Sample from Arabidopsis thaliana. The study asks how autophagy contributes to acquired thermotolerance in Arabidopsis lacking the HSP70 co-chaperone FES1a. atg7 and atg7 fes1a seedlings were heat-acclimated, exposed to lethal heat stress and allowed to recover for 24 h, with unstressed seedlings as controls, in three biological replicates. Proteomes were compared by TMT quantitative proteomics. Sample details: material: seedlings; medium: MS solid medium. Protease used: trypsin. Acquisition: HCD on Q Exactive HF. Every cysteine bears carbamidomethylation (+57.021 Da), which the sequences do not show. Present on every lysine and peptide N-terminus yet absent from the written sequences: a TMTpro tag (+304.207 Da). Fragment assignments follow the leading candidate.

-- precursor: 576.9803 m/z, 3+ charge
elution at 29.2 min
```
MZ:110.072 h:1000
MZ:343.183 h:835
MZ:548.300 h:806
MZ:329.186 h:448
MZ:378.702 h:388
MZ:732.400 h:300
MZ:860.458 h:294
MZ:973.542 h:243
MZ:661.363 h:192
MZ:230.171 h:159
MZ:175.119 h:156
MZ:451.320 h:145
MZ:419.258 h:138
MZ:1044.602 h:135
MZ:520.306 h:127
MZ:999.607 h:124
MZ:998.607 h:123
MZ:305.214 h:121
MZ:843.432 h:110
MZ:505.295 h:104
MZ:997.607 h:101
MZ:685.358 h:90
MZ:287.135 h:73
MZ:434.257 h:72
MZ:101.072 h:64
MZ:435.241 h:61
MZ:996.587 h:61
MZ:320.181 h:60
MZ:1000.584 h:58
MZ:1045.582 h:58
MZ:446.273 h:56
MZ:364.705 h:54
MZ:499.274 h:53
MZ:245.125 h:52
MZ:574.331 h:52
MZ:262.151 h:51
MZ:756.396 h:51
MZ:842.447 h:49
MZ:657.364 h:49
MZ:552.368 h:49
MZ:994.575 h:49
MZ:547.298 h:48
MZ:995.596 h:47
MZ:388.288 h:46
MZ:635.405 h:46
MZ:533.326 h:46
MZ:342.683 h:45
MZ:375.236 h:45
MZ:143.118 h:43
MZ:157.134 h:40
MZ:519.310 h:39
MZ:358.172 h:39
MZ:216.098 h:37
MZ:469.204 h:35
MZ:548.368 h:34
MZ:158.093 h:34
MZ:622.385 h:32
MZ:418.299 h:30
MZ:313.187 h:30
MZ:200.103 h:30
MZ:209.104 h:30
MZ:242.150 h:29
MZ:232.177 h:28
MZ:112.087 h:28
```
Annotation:
* 101.072 = Q immonium
* 110.072 = H immonium
* 112.087 = R-NH3 immonium
* 158.093 = y(1)-NH3
* 175.119 = y(1)
* 200.103 = int QA
* 209.104 = int HA
* 216.098 = int SQ
* 242.150 = int LQ
* 245.125 = y(2)-NH3
* 262.151 = y(2)
* 287.135 = int QAS
* 305.214 = cleaved tag
* 313.187 = int ALQ
* 343.183 = b(3) 2+
* 358.172 = int ASQA
* 375.236 = y(3)
* 378.702 = b(4) 2+
* 419.258 = b(1)
* 435.241 = b(5) 2+
* 446.273 = y(4)
* 499.274 = b(6) 2+
* 520.306 = a(2)
* 548.300 = b(2)
* 574.331 = y(5)
* 657.364 = a(3)
* 661.363 = y(6)
* 685.358 = b(3)
* 732.400 = y(7)
* 756.396 = b(4)
* 842.447 = y(8)-H2O
* 843.432 = y(8)-NH3
* 860.458 = y(8)
* 973.542 = y(9)
Candidate: NEHALQASQALSR
Confidence: 99%
Runners-up: none
Modified residues: only the fixed ones
Calculated monoisotopic mass: 1727.9239 Da
Error: -2.8 ppm
Matched intensity: 71%
Bond coverage: 12 of 12
Neutral mass: 1727.919 Da